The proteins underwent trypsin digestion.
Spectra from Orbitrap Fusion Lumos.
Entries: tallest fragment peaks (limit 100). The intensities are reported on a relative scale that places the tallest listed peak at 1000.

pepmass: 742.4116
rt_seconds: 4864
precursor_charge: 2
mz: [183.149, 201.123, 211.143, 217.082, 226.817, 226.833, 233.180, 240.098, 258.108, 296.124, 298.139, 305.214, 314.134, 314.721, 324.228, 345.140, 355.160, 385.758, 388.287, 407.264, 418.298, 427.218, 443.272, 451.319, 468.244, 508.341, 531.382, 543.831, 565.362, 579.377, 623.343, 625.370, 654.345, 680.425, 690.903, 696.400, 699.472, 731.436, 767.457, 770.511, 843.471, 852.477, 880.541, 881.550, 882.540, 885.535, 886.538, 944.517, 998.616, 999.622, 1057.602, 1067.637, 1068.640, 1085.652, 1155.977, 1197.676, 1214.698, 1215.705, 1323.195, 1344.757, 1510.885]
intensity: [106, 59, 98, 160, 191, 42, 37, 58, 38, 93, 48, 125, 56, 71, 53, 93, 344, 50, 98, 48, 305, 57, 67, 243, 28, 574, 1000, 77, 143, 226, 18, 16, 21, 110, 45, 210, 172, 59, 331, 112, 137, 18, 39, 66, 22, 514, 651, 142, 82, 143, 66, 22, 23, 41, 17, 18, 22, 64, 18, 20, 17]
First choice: DTPILTFMNK[TMTpro]
Posterior probability: 99%
Formula: C61[13C]7H111N13[15N]2O19S; Calculated mass: 1482.8077 Da; Error: +0.6 ppm; Intensity explained: 19%; Cleavages seen: 8 of 9; Stretches of unproven order: D1-T2
Fragment ions: y1 = 451.319, y3 = 696.400, b2 = 217.082, y2 = 565.362, y5 = 944.517, y4 = 843.471, tag ion = 305.214, b3-H2O = 296.124, y6 = 1057.602, b4 = 427.218, b3 = 314.134, b6-H2O = 623.343, y8-H2O^2 = 625.370